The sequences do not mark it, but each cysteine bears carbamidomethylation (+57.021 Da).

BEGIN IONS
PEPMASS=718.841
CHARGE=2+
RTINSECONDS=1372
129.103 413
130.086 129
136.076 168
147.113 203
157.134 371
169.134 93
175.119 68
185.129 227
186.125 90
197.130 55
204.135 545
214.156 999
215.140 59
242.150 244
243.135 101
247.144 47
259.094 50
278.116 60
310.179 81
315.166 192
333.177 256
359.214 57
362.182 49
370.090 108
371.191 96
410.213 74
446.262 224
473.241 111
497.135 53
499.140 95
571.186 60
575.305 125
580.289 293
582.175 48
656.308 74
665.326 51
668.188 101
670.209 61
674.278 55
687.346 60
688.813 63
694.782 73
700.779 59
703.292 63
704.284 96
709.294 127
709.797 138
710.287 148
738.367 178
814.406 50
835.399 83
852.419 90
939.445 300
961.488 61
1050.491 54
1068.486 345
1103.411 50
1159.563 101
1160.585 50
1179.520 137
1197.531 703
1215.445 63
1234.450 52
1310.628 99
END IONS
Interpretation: YNPTFQHITCR
Conf.: weak, 50%
Lower-ranked matches: EIVEM(ox)NEIEEGK selected as M+1 [very weak, 15%]
More than one sequence is compatible with the scan.
Measured neutral mass: 1435.667 Da
Matched peaks (first sequence): 175.119 y1 +R, 814.406 y6, 1159.563 y9 +PTF, 580.289 y9^2, 278.116 b2 +YN, 136.076 immonium Y

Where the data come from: The digest was prepared with trypsin. Run on LTQ Orbitrap Elite, fragmented with HCD.